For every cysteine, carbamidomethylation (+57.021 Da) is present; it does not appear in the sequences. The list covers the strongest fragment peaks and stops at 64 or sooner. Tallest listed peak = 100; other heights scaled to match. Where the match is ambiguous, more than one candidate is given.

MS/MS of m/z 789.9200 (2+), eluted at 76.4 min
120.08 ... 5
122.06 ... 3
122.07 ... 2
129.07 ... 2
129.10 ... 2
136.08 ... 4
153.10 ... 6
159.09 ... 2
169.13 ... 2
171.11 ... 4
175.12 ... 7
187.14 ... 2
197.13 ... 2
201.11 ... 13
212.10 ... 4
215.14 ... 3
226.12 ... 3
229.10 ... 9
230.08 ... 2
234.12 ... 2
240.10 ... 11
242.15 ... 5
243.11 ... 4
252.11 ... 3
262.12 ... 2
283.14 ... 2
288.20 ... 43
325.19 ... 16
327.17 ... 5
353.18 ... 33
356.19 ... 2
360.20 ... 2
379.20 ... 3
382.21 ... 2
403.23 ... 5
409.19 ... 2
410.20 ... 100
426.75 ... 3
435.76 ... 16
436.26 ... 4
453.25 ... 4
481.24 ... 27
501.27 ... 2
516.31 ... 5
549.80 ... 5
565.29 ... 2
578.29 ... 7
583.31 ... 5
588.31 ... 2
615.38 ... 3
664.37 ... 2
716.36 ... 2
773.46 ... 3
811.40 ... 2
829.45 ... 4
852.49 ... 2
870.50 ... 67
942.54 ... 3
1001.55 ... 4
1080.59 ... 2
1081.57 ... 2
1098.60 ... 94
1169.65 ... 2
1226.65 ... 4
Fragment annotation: 175.12 y1+ | 288.20 y2+ | 403.23 y3+ | 516.31 y4+ | 615.38 y5+ | 870.50 y8+ | 435.76 y8++ | 1001.55 y9+ | 501.27 y9++ | 1098.60 y10+ | 549.80 y10++ | 1226.65 y12+ | 240.10 b2+ | 353.18 b3+ | 410.20 b4+ | 481.24 b5+ | 578.29 b6+ | 852.49 y8-H2O+ | 426.75 y8-H2O++ | 1080.59 y10-H2O+ | 1081.57 y10-NH3+ | 212.10 a2+ | 325.19 a3+ | 382.21 a4+ | 453.25 a5+ | 129.07 int. GA | 171.11 int. IG | 201.11 int. PM-CO | 226.12 int. GAP | 229.10 int. PM | 242.15 int. QI | 583.31 int. PGTVID
Call: [Gln->pyro-Glu]-QQIGAPMPGTVIDIR
Estimated confidence: 99%
Could also be: none found
Formula: C69H115N19O21S; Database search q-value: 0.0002; Protein's organism: Psylliodes chrysocephalus; Measured neutral mass: 1577.825 Da
Probably co-isolated: NQILNLTTDNANILLQIDNAR (3+, m/z 789.76): 243.11 b2+ | 356.19 b3+ | 360.20 y3+ | 588.31 y5+ | 829.45 y7+ | 942.54 y8+

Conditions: The sample analysed here came from Psylliodes chrysocephalus. Sample conditions: material: whole body, adult females (pool of 4). Digestion enzyme: trypsin. The fragmentation method was HCD, and the measurements were made on Q Exactive.